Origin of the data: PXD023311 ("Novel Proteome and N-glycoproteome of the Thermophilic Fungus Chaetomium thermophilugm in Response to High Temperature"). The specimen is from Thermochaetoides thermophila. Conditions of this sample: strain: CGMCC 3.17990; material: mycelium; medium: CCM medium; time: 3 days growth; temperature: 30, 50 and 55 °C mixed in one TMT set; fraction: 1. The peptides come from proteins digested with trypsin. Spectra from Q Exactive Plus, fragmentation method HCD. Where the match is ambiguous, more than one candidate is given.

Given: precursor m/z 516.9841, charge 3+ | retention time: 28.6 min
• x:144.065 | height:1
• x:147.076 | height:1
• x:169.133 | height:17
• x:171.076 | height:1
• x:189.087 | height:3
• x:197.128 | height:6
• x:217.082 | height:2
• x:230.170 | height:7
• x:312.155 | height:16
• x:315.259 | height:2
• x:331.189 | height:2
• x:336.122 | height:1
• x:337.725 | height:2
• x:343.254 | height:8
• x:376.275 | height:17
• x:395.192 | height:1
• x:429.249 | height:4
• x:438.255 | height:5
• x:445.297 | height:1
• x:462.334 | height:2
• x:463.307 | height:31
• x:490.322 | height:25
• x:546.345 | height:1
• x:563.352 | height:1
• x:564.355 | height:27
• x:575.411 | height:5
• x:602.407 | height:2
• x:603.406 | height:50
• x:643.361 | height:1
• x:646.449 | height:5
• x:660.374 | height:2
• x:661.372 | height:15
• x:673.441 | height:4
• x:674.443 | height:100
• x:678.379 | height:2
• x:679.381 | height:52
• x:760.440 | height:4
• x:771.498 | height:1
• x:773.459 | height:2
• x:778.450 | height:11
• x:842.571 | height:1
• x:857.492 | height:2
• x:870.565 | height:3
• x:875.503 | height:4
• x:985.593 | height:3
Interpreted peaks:
y1 +K(+229.16) 376.275
y2 +S 463.307
y3 +T 564.355
y4 +D 679.381
y5 +V 778.450
y6 +P 875.503
y6 2+ 438.255
b1 +(+229.16)-L 343.254
b2 +F 490.322
b3 +L 603.406
b4 +A 674.443
b5 +P 771.498
b6 +V 870.565
b7 +D 985.593
y2-H2O 445.297
y3-H2O 546.345
y4-H2O 661.372
y4-H2O 2+ 331.189
y5-H2O 760.440
y6-H2O 857.492
y6-H2O 2+ 429.249
a1 315.259
a3 575.411
a4 646.449
a6 842.571
int. PV-CO 169.133
int. TS-H2O 171.076
int. TS 189.087
int. PV 197.128
int. DT 217.082
int. PVD 312.155
tag ion 230.170
ID: (+229.16)-LFLAPVDTSK(+229.16)
How sure: high
Chemical formula: C67[13C]8H123N13[15N]2O19
Mass error: -1.6 ppm
Measured neutral mass: 1547.930 Da
Residues whose order the peaks leave open: none